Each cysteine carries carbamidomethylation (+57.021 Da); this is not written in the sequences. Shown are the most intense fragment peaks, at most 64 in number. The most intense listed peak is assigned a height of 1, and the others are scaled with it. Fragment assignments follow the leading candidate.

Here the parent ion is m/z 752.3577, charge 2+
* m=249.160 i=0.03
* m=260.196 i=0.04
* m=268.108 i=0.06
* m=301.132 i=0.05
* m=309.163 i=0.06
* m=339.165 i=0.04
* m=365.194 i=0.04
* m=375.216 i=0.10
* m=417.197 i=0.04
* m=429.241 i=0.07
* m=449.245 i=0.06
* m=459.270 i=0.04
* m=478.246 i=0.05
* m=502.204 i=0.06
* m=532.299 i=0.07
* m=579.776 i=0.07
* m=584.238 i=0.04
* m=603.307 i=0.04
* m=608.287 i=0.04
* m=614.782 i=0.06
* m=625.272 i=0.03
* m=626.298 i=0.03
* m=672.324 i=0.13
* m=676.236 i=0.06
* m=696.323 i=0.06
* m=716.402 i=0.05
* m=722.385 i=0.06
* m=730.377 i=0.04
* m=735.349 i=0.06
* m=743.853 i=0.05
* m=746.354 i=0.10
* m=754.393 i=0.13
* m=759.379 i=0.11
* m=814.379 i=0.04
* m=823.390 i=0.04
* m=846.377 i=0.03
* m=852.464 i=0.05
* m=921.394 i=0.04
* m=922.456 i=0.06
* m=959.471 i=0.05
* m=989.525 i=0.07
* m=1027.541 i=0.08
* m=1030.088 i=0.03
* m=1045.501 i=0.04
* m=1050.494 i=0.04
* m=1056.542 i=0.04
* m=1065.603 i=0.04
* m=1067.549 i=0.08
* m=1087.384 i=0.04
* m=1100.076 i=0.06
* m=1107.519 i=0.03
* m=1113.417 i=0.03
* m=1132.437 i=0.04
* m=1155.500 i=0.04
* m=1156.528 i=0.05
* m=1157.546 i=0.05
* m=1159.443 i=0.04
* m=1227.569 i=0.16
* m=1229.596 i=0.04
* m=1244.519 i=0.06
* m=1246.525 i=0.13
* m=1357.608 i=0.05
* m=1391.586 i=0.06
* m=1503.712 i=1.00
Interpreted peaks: 249.160 = a(2), 260.196 = y(2), 603.307 = y(5), 716.402 = y(6), 743.853 = precursor-NH3²⁺, 1050.494 = y(9)-NH3, 1067.549 = y(9), 1227.569 = y(10), 1244.519 = b(10), 1357.608 = b(11), 1503.712 = precursor
Call: IYCTDLLNNDLK + a sodium ion in place of a proton (+21.982 Da) (site open)
Match probability: 0.40
Neutral mass: 1502.701 Da

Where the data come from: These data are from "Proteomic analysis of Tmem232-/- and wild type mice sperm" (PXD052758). Source species: Mus musculus. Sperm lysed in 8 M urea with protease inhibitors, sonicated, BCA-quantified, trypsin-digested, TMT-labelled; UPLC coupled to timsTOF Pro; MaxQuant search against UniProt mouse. Sample details: material: sperm from caudal epididymis; time: 8 weeks old; multiplexed genotypes: Tmem232 knockout and wild type. Protein cleavage by trypsin. Data were collected on timsTOF Pro. Peaks come from MaxQuant's processed lists, in which most multiply charged fragments are given as 1+.